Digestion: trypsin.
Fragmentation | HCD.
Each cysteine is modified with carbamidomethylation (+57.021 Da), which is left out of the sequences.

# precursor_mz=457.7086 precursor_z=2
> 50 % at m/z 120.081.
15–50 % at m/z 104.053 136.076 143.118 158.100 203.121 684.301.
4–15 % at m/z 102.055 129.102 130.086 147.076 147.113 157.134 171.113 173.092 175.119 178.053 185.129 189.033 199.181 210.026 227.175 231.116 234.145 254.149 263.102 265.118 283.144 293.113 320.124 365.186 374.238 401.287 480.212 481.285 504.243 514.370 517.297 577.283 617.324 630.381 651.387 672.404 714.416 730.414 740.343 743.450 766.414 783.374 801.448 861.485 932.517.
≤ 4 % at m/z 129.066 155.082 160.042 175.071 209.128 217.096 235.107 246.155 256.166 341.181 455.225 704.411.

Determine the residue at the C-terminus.
Lysine, written K.

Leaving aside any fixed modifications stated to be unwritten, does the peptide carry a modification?
No, nothing to report.

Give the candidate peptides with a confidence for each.
MVGFDMSK (near certain)

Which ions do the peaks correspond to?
{"120.081": "imm(F)", "203.121": "a_2", "684.301": "y_6", "104.053": "imm(M)", "129.102": "y_1-H2O", "320.124": "int(GFD)", "147.113": "y_1", "783.374": "y_7", "234.145": "y_2", "365.186": "y_3", "480.212": "y_4", "130.086": "y_1-NH3", "231.116": "b_2"}
Likely also present: LALLEEAR [z=2] - y_1 175.119, b_2 185.129, y_2 246.155, y_4 504.243, y_5 617.324, y_6 730.414, y_7 801.448